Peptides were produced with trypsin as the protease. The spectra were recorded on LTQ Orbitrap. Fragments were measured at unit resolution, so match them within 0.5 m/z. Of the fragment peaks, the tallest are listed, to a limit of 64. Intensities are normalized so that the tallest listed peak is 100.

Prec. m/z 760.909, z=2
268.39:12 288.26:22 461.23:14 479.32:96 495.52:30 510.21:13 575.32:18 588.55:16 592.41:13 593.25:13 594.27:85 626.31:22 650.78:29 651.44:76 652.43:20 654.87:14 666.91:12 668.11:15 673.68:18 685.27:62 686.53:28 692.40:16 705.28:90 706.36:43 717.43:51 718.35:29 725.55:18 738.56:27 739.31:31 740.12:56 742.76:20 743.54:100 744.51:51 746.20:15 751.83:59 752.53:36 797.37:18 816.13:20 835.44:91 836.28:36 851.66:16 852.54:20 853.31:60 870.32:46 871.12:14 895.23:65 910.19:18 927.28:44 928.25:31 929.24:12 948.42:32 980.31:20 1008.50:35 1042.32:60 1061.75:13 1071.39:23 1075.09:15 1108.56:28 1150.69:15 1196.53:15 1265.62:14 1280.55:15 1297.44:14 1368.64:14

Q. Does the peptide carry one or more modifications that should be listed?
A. Yes, it has a heavy SILAC label on K15.

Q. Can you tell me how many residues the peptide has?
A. It contains 15 residues.

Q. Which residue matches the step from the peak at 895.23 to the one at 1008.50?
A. The gap comes to 113.27. The residue that fits is leucine or isoleucine (L/I), residue mass 113.08.

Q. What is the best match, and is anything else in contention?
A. GDINLLMLGDPGTAK(+6) - 0.99

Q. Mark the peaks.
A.
y5+	479.32
y6+	594.27
y7+	651.44
y9+	895.23
y10+	1008.50
b6+	626.31
b8+	870.32
b9+	927.28
b10+	1042.32
b12+	1196.53
b13+	1297.44
b14+	1368.64
y5-H2O+	461.23
b7-H2O+	739.31
b13-NH3+	1280.55
precursor-H2O++	751.83
y7+ iso1	652.43
b8+ iso1	871.12
b9+ iso1	928.25

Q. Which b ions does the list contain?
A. b6, b8, b9, b10, b12, b13 and b14.

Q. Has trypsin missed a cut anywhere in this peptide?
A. No site was missed.

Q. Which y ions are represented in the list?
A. y5, y6, y7, y9 and y10.